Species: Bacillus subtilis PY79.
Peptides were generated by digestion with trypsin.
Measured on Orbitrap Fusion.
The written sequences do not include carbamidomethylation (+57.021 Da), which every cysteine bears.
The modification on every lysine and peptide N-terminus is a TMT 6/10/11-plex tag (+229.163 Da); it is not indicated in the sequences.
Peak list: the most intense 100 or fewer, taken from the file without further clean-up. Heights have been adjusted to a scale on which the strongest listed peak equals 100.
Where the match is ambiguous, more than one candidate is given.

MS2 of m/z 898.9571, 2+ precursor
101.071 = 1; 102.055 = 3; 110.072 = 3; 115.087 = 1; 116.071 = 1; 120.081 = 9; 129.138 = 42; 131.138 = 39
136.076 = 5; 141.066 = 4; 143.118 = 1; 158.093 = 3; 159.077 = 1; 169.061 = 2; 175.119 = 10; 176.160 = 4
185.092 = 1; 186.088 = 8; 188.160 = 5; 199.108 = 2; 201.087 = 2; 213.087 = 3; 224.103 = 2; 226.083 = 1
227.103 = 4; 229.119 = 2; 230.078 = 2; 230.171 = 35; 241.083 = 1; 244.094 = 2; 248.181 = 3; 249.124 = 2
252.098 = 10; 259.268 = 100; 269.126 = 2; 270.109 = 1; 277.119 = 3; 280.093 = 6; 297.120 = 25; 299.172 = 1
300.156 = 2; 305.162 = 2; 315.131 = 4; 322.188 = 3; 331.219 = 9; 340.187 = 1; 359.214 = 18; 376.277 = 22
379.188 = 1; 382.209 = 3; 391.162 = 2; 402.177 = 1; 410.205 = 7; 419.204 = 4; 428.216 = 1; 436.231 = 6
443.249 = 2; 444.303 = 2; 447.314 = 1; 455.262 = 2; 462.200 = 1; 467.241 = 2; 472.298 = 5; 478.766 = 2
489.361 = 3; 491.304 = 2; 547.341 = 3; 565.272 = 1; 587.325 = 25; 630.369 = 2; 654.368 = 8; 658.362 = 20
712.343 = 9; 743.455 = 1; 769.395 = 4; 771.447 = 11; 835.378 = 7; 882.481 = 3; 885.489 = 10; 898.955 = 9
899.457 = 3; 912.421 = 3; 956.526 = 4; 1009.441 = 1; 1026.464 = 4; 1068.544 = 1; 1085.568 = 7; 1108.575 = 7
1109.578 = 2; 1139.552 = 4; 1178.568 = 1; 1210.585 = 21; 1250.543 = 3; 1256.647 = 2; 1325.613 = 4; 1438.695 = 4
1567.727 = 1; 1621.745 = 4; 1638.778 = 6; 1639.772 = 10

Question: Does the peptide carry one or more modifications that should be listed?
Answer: Negative.

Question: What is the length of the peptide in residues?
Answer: Residue count: 13.

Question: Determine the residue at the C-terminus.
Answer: R (arginine).

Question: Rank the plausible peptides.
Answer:
* EIDALNAEFENFR: 0.99

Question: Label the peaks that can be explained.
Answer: imm(E) at 102.06, imm(F) at 120.08, reporter at 129.14, reporter at 131.14, y1-NH3 at 158.09, y1 at 175.12, intact tag at 230.17, internal NAE-H2O at 297.12, internal ALN at 299.17, internal IDA at 300.16, y2-NH3 at 305.16, internal NAE at 315.13, y2 at 322.19, a1 at 331.22, b1 at 359.21, internal FEN at 391.16, y3-NH3 at 419.20, internal LNAE at 428.22, y3 at 436.23, a2 at 444.30, internal NAEF at 462.20, b2 at 472.30, y4 at 565.27, b3 at 587.33, a4 at 630.37, b4 at 658.36, y5 at 712.34, a5 at 743.46, b5 at 771.45, b6 at 885.49, precursor^2 at 898.96, precursor^2 iso1 at 899.46, y7 at 912.42, b7 at 956.53, y8-NH3 at 1009.44, y8 at 1026.46, b8-NH3 at 1068.54, b8 at 1085.57, y9 at 1139.55, y10 at 1210.59, y11 at 1325.61, y12 at 1438.70